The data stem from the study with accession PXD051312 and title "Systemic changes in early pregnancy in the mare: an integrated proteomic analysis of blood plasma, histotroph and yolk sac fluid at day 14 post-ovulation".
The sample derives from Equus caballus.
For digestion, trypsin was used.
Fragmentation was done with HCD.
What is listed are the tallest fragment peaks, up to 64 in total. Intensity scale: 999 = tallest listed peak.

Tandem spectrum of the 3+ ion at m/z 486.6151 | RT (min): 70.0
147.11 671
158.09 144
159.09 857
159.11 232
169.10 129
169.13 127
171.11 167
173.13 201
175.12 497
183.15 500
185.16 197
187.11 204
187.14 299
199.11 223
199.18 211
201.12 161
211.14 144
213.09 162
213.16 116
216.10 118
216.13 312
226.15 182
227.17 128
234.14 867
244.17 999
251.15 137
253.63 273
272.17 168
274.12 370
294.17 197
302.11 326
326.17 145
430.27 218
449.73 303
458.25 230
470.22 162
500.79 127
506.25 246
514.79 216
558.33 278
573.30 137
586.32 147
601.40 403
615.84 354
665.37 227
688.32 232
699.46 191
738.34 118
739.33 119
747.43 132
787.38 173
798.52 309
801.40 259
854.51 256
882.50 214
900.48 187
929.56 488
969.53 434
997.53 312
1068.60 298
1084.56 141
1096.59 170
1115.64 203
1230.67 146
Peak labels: 147.11 is y1 +K | 234.14 is y2 +S | 430.27 is y4 +PV | 699.46 is y6 +RL | 798.52 is y7 +V | 929.56 is y8 +M | 1115.64 is y9 +W | 558.33 is y9++ | 1230.67 is y10 +D | 615.84 is y10++ | 665.37 is y11++ +V | 458.25 is b7++ | 514.79 is b8++ +L | 216.13 is y2-H2O | 211.14 is b2-NH3 | 326.17 is b3-NH3 | 449.73 is b7-NH3++ | 573.30 is WMVR internal | 159.09 is immonium W
First choice: KVDWMVRLPVSK
Estimated confidence: 0.99
Modifications: none | Mass error: +0.7 ppm | Matched intensity: 37% | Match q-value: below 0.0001 | Protein: Alpha-mannosidase (MAN2B1, A0A3Q2L4I6) | Location: 523-534 | Taxon: Equus caballus | Measured neutral mass: 1456.823 Da | Order taken from the database: P9-V10